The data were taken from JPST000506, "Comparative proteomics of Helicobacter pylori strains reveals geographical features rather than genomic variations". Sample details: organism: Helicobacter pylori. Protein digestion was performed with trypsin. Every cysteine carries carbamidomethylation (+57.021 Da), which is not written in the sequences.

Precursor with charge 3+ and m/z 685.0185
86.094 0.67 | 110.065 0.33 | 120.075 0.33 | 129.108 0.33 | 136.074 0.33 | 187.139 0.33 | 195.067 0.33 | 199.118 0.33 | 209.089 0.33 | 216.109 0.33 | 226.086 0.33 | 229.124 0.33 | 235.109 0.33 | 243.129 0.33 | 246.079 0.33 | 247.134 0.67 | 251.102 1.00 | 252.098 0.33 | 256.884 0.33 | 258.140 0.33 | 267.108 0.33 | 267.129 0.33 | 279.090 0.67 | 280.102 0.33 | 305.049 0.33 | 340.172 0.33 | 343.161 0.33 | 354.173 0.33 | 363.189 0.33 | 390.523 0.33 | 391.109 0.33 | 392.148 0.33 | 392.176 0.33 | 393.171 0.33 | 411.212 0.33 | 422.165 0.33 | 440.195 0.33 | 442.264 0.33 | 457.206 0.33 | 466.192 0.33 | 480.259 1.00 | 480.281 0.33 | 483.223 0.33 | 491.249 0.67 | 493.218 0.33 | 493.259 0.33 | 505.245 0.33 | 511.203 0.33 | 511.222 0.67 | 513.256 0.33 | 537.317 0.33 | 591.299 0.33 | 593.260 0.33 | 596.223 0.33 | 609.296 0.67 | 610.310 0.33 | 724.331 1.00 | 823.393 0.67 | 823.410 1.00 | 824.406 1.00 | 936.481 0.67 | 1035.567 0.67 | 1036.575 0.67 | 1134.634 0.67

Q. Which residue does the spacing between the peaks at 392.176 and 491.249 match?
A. The match is valine (V): gap 99.073, residue mass 99.068.

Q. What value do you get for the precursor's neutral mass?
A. The neutral mass is 2052.034 Da, from (m/z − 1.00728) × 3.

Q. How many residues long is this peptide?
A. It has 18 residues.

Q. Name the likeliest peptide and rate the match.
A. DYIVANNEVVIVDEFTGR (confidence 0.99)

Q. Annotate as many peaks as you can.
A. 86.094: imm. L/I, 136.074: imm. Y, 251.102: a2, 343.161: internal NEV, 392.148: internal DEF, 392.176: b3, 457.206: internal NNEV, 480.259: y4, 491.249: b4, 591.299: y5-H2O, 609.296: y5, 724.331: y6, 823.393: y7, 936.481: y8, 1035.567: y9, 1036.575: y9 iso1, 1134.634: y10

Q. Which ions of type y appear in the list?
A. y4, y5, y6, y7, y8, y9 and y10.

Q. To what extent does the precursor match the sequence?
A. The calculated value is m/z 685.0127, and the resulting error is +8.4 ppm.

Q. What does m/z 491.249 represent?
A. At m/z 491.249: b4, corresponding to the first 4 residues (DYIV), charge 1+.

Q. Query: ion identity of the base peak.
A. Ion: a2. m/z: 251.102. Corresponds to the first 2 residues (DY), charge 1+, minus CO.